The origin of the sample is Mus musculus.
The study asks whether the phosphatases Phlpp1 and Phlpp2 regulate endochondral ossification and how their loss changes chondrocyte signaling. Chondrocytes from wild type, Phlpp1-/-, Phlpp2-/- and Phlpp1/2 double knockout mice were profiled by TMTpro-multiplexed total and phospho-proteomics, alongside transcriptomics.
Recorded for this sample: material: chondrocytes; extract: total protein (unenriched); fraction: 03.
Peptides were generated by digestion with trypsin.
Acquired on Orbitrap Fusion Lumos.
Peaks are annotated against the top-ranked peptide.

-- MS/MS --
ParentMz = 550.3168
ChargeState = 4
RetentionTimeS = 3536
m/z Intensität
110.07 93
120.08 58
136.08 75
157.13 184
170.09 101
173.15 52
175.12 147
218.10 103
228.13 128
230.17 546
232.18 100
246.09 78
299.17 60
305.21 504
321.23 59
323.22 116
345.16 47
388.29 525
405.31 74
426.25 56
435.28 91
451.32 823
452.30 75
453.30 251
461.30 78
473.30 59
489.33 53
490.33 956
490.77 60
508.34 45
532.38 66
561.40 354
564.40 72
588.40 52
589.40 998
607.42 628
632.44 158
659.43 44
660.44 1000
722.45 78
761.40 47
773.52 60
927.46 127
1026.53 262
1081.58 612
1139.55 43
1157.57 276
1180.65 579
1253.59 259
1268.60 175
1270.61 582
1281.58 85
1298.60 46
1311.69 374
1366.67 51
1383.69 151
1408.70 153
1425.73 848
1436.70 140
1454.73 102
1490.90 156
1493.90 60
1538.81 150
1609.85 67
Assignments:
mz,ion
660.44,b4
589.40,b3
490.33,b2
1425.73,y9
607.42,y2
1081.58,y6
1180.65,y7
305.21,whole tag
1311.69,y8
561.40,a3
632.44,a4
1408.70,y9-NH3
1538.81,y10
175.12,y1
228.13,internal-IN
218.10,internal-NM-CO
435.28,b6-H2O(2+)
246.09,internal-NM
722.45,y3
405.31,a1
1609.85,y11
299.17,internal-AIN
773.52,b5
490.77,y5(2+)
473.30,b2-NH3
426.25,y4(2+)
345.16,internal-NMV
761.40,y10-NH3(2+)
Candidates:
#1 K(tmtpro)GVAINMVTEEDK(tmtpro)R (0.55)
#2 (tmtpro)-KGVAINMVTEEDK(tmtpro)R (0.45)
The site of the modification is ambiguous.
Protein: Eukaryotic initiation factor 4A-I (Eif4a1, P60843); Location: 369-382; Neutral mass: 2197.238 Da